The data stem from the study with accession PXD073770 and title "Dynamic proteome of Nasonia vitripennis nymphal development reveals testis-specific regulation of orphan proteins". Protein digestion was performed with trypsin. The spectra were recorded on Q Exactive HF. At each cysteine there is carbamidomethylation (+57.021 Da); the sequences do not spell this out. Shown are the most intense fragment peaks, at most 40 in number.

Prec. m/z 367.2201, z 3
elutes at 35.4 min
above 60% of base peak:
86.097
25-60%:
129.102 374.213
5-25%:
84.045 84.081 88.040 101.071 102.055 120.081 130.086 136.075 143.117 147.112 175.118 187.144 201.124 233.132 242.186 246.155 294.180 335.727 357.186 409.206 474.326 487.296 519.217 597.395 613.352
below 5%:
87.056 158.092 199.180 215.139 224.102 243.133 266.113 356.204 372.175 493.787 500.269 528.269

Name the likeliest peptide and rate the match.
LKIEELQAR (prob. 99%)

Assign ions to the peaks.
175.12 -> y1 +R, 246.16 -> y2 +A, 374.21 -> y3 +Q, 487.30 -> y4 +L, 493.79 -> y8^2+, 242.19 -> b2 +LK, 613.35 -> b5 +IEE, 158.09 -> y1-NH3, 356.20 -> y3-H2O, 357.19 -> y3-NH3, 215.14 -> int(IE-CO), 243.13 -> int(IE), 372.18 -> int(IEE), 500.27 -> int(KIEE), 84.05 -> E-H2O immonium, 84.08 -> K-NH3 immonium, 86.10 -> L/I immonium, 101.07 -> Q immonium, 102.06 -> E immonium

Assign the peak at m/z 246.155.
The ion y2 accounts for m/z 246.155: the last 2 residues (AR), charge 1+.

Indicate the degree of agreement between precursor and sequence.
With a calculated m/z of 367.2205, the error comes to -1.1 ppm.